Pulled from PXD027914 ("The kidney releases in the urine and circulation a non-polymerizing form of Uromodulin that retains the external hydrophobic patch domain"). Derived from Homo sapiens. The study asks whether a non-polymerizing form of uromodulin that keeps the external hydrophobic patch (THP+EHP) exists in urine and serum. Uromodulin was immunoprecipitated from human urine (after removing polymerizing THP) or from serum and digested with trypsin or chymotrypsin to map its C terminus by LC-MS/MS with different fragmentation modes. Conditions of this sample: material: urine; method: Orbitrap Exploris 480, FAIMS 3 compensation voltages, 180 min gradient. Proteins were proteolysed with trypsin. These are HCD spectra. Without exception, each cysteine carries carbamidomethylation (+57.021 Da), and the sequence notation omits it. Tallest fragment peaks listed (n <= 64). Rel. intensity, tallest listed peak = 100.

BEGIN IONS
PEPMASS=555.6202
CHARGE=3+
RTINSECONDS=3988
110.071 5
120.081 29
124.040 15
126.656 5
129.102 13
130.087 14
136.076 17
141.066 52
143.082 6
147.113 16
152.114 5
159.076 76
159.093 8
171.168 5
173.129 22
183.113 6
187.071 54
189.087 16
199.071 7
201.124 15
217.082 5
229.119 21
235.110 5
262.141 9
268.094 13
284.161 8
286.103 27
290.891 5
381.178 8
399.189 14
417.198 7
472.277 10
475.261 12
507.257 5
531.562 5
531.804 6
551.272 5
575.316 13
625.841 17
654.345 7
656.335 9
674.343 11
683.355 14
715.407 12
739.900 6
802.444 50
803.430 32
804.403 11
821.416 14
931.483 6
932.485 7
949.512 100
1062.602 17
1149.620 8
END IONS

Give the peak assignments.
y1 = 147.113, y2 = 262.141, y4 = 472.277, y6 = 715.407, y7 = 802.444, y8 = 949.512, y8 2+ = 475.261, y9 = 1062.602, y9 2+ = 531.804, y10 = 1149.620, y10 2+ = 575.316, y11 2+ = 625.841, y12 2+ = 683.355, y13 2+ = 739.900, b2 = 187.071, y1-H2O = 129.102, y1-NH3 = 130.087, y8-NH3 = 932.485, y12-H2O 2+ = 674.343, a2 = 159.076, int(SI-CO) = 173.129, int(SI-H2O) = 183.113, int(TS) = 189.087, int(N(+0.98)T-H2O) = 199.071, int(SI) = 201.124, int(N(+0.98)T) = 217.082, int(LN(+0.98)) = 229.119, int(FS) = 235.110, int(LN(+0.98)TS) = 417.198, immonium F = 120.081

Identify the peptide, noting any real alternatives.
GELN(+0.98)TSIFSSRPIDK
Estimated probability: 99%

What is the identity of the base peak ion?
The annotation at m/z 949.512 is y8, which stands for the last 8 residues (FSSRPIDK), charge 1+.

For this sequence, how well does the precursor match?
The calculated value is m/z 555.6212, and the resulting error is -1.8 ppm.

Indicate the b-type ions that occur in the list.
b2.